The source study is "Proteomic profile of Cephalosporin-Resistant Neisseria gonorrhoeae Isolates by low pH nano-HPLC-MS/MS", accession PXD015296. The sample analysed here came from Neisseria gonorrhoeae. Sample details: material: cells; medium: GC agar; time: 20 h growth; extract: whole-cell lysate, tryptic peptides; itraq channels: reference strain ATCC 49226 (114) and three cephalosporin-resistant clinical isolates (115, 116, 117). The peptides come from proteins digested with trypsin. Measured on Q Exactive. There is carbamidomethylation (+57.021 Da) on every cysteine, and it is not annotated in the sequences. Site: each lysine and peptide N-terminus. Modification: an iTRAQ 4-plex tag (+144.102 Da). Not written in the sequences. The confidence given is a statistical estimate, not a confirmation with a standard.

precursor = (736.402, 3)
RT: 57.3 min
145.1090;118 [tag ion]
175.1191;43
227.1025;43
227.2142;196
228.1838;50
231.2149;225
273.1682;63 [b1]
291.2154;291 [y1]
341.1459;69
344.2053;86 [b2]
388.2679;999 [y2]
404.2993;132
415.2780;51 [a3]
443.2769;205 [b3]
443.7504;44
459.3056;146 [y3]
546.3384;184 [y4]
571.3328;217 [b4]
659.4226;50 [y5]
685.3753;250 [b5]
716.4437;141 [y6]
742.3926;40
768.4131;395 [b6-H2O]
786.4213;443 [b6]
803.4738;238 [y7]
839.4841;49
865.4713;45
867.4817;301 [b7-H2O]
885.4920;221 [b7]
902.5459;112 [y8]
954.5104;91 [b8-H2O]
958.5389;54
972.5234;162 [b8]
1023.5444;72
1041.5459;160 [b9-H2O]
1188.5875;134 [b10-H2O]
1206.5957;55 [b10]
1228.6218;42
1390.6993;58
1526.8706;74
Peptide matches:
* QAVQNTVSSM(ox)VVSGLSAPK, 99%
Formula: C88[13C]6H163N25[15N]2O31S
Calculated mass: 2206.1871 Da
Matched intensity: 81%
Cleavages seen: 17 of 18
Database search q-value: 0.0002
Measured neutral mass: 2206.184 Da